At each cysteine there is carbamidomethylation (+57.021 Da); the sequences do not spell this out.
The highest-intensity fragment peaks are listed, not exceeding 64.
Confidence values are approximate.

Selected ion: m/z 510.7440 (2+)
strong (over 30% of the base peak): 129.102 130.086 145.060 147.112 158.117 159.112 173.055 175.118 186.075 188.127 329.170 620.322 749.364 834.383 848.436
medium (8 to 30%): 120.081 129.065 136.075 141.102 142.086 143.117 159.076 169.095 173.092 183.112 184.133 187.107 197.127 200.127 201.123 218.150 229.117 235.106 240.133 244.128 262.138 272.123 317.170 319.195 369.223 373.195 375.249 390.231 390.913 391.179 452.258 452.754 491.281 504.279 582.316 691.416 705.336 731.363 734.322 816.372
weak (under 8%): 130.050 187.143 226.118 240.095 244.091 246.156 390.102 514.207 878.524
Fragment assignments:
ion	m/z
y1 +K	147.112
y2 +A	218.150
y3 +T	319.195
y4 +A	390.231
y5 +T	491.281
y6 +E	620.322
y7 +E	749.364
y8 +V	848.436
b1 +[Carbamyl]-E	173.055
b2 +V	272.123
y1-H2O	129.102
y1-NH3	130.086
y2-NH3	201.123
y4-NH3++	187.107
a1	145.060
a2	244.128
Likeliest peptide: [Carbamyl]-EVEETATAK
Match confidence: very high
Formula: C41H69N11O19
Monoisotopic mass: 1019.4771 Da
Mass error: -3.6 ppm
Matched intensity: 39%
Protein: Condensin complex subunit 3 (NCAPG, Q9BPX3)
Protein's organism: Homo sapiens
Observed mass: 1019.473 Da
Residues the ladder does not order: none

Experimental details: Taxon: Homo sapiens. Conditions of this sample: run type: fraction series; strain: HEK293; material: cells; dose: 1 mg peptide; fraction: 01. The proteins were cleaved with trypsin. Ions fragmented via HCD.